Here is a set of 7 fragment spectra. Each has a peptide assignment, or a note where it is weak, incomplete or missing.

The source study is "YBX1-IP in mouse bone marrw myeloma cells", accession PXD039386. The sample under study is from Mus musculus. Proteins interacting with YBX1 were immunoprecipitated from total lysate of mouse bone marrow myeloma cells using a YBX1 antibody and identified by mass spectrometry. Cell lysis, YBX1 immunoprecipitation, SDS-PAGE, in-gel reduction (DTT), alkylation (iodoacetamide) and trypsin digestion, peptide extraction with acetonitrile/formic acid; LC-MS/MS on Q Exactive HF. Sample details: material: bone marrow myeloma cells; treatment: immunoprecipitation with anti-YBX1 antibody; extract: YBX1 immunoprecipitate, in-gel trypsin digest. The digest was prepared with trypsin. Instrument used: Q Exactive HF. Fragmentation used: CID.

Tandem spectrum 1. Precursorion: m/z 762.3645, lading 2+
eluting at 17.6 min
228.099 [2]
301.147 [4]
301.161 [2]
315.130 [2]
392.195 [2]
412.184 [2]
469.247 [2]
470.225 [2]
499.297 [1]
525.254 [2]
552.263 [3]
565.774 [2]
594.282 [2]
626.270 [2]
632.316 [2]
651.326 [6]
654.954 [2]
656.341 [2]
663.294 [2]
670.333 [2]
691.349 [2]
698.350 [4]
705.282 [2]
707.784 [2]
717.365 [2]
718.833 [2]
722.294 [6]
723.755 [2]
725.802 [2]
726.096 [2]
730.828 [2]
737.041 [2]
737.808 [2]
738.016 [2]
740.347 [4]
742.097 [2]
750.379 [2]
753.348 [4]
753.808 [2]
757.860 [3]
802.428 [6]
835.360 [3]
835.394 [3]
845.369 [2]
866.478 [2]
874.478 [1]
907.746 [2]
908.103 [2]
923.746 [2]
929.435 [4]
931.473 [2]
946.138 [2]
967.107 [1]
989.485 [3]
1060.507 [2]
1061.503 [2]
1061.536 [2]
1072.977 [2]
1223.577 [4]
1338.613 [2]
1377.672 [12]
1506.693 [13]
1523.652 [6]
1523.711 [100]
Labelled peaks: 632.316 y5 | 802.428 y7 +IG | 931.473 y8 +E | 1060.507 y9 +E | 1223.577 y10 +Y | 1338.613 y11 +D | 301.147 b2 +K[Carbamidomethyl]D | 722.294 b5 +YEE | 835.394 b6 +I | 705.282 b5-NH3 | 753.348 precursor-H2O++
Peptide matches:
  K[Carbamidomethyl]DYEEIGPSIC[Carbamidomethyl]R - 30%
  [Carbamidomethyl]-KDYEEIGPSIC[Carbamidomethyl]R - 5%

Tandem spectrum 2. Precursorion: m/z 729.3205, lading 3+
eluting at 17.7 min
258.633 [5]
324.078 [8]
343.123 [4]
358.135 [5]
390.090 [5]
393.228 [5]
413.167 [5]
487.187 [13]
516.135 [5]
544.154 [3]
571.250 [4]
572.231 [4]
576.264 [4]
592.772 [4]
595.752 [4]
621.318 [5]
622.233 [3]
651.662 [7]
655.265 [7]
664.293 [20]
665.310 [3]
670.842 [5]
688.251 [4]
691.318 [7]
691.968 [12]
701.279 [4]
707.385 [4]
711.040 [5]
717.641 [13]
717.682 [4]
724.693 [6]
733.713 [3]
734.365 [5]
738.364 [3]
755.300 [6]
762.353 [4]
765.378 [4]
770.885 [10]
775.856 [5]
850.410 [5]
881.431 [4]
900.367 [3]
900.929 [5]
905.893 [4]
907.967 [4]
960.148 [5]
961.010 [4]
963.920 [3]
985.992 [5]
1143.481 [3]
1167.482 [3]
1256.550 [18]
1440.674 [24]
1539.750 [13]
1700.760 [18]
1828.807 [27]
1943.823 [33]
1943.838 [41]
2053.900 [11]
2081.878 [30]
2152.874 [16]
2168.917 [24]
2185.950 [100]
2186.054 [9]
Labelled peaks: 1143.481 y9 | 572.231 y9++ | 1256.550 y10 +L | 664.293 y11++ +A | 1440.674 y12 +I | 1539.750 y13 +V | 1828.807 y15 +EC[Carbamidomethyl] | 1943.838 y16 +D | 358.135 b3 +NQD | 487.187 b4 +E | 905.893 y15-H2O++ | 963.920 y16-NH3++ | 2053.900 y17-H2O | 2185.950 precursor
Peptide matches:
  NQDEC[Carbamidomethyl]VIALH[Carbamidomethyl]DC[Carbamidomethyl]NGDVNR - 25%
  NQDEC[Carbamidomethyl]VIALHDC[Carbamidomethyl]NGD[Carbamidomethyl]VNR - 5%
  NQDEC[Carbamidomethyl]VIALHD[Carbamidomethyl]C[Carbamidomethyl]NGDVNR - 5%

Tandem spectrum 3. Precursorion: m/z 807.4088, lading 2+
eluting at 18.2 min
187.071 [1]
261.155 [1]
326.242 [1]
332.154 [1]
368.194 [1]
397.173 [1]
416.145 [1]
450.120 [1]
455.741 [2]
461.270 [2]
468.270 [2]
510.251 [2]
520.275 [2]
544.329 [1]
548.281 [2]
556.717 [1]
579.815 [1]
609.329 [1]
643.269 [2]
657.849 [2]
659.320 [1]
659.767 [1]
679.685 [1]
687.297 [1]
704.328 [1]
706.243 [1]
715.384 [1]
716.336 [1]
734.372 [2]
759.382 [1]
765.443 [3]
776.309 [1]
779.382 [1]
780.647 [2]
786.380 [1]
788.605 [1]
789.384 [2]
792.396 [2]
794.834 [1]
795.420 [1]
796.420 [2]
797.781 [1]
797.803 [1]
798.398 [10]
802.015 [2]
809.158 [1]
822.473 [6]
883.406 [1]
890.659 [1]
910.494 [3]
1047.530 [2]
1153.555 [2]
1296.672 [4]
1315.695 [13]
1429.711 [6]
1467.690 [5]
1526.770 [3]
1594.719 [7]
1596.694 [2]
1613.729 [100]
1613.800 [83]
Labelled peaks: 261.155 y2 +NK | 461.270 y4 +LS | 796.420 y7 +PTH | 455.741 y8++ +N | 1047.530 y9 +H | 609.329 y11++ +IG | 657.849 y12++ +P | 1429.711 y13 +D | 1526.770 y14 +P | 397.173 b4 | 510.251 b5 +I | 704.328 b7 +GH | 1153.555 b11 | 1467.690 b14 +LSN | 1296.672 y12-H2O | 798.398 precursor-H2O++ | 1613.800 precursor
Peptide matches:
  SPDPIGHNPTHLSNK - 90%

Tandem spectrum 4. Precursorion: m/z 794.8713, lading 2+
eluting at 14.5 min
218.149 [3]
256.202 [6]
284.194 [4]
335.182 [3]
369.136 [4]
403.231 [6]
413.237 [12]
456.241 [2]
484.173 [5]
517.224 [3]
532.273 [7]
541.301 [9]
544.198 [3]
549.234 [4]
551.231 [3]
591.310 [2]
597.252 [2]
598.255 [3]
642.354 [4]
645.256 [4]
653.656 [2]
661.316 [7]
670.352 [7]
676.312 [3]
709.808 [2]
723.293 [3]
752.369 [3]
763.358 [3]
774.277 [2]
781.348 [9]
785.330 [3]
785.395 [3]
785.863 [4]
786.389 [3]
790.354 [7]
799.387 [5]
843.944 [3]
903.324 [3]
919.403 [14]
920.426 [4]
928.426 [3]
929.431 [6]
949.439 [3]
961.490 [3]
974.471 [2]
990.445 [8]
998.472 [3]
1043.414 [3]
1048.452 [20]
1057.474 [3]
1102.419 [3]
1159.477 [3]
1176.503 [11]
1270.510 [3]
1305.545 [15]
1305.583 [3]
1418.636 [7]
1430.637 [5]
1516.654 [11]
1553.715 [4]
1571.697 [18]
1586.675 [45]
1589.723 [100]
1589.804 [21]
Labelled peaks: 403.231 y4 | 532.273 y5 +E | 661.316 y6 +E | 790.354 y7 +E | 919.403 y8 +E | 1048.452 y9 +E | 1176.503 y10 +Q | 1305.545 y11 +E | 1418.636 y12 +L | 709.808 y12++ | 284.194 b2 +[Carbamidomethyl]-IL | 413.237 b3 +E | 541.301 b4 +Q | 670.352 b5 +E | 799.387 b6 +E | 928.426 b7 +E | 1057.474 b8 +E | 1159.477 y10-NH3 | 256.202 a2 | 785.863 precursor-H2O++
Peptide matches:
  [Carbamidomethyl]-ILEQEEEEEQAGK - 85%

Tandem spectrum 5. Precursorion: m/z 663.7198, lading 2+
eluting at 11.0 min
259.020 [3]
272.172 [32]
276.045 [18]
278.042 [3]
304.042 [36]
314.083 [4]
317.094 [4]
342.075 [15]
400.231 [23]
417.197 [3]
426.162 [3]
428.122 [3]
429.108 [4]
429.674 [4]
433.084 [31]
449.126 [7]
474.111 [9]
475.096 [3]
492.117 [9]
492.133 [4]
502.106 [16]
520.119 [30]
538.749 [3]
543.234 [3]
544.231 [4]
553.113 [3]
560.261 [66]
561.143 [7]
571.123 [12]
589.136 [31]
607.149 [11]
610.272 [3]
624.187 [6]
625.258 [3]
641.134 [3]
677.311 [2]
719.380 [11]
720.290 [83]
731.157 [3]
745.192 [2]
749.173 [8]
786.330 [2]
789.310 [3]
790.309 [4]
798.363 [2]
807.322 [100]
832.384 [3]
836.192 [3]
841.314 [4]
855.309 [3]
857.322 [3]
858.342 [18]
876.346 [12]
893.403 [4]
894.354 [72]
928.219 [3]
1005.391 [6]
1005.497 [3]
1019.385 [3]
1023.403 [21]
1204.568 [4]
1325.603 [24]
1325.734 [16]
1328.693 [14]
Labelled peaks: 272.172 y2 +PR | 400.231 y3 +Q | 560.261 y4 +C[Carbamidomethyl] | 720.290 y5 +C[Carbamidomethyl] | 807.322 y6 +S | 894.354 y7 +S | 1023.403 y8 +E | 304.042 b2 +C[Pyro-carbamidomethyl]C[Carbamidomethyl] | 433.084 b3 +E | 520.119 b4 +S | 607.149 b5 +S | 543.234 y4-NH3 | 789.310 y6-H2O | 876.346 y7-H2O | 1005.391 y8-H2O | 502.106 b4-H2O | 589.136 b5-H2O | 749.173 b6-H2O | 276.045 a2 | 449.126 int(C[Carbamidomethyl]C[Carbamidomethyl]Q)
Peptide matches:
  C[Pyro-carbamidomethyl]C[Carbamidomethyl]ESSC[Carbamidomethyl]C[Carbamidomethyl]QPR - 90%

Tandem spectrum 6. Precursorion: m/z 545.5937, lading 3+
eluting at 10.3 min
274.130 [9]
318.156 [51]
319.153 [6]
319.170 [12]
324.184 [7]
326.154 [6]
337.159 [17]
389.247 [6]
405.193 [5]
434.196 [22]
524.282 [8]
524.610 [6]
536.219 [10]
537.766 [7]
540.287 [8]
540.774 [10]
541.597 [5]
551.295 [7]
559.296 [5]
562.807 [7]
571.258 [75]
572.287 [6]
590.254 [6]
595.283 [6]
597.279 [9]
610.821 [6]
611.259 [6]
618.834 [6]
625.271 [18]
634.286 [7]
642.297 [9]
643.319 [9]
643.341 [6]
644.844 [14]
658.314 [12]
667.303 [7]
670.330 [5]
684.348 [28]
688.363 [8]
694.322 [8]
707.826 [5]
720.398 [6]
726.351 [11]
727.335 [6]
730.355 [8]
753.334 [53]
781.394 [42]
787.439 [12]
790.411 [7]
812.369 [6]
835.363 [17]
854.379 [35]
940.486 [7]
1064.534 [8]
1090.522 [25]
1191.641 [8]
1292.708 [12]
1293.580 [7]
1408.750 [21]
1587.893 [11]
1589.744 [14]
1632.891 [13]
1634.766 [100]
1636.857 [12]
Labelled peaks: 319.170 y3 +GSR | 434.196 y4 +D | 571.258 y5 +H | 684.348 y6 +L | 781.394 y7 +P | 318.156 b3 +T[Dehydrated]PH | 625.271 b6 +YGS | 753.334 b7 +Q | 854.379 b8 +T | 1064.534 b10 +PL | 667.303 y6-NH3 | 597.279 a6 | 1634.766 precursor
Peptide matches:
  T[Dehydrated]PHYGSQTPLHDGSR - 70%
  TPHYGS[Dehydrated]QTPLHDGSR - 10%

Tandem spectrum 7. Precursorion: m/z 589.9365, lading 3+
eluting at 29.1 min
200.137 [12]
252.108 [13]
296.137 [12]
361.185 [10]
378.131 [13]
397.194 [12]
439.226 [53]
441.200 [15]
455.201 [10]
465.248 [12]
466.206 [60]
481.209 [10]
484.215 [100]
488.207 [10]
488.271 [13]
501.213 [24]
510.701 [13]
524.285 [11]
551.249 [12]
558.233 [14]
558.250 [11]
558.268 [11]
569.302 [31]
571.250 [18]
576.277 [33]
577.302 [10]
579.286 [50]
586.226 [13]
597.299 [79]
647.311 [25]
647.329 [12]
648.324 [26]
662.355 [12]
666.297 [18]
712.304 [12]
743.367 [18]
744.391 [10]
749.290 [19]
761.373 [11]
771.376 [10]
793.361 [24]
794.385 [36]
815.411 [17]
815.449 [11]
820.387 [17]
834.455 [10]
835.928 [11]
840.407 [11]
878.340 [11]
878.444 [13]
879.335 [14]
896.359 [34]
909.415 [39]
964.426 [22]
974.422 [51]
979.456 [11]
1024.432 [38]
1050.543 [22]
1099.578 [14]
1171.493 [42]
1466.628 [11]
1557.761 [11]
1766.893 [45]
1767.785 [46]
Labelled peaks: 439.226 y3 +YEK | 576.277 y4 +H | 647.311 y5 +A | 794.385 y6 +F | 909.415 y7 +D | 455.201 y7++ | 1024.432 y8 +D | 1171.493 y9 +F | 296.137 b2 +[Carbamidomethyl]-HT | 484.215 b4 +TS | 597.299 b5 +I | 974.422 b8 +FDD | 558.268 y4-H2O | 466.206 b4-H2O | 579.286 b5-H2O | 569.302 a5 | 1767.785 precursor | 378.131 int(FDD)
Peptide matches:
  [Carbamidomethyl]-HTTSIFDDFAHYEK - 55%
  H[Carbamidomethyl]TTSIFDDFAHYEK - 20%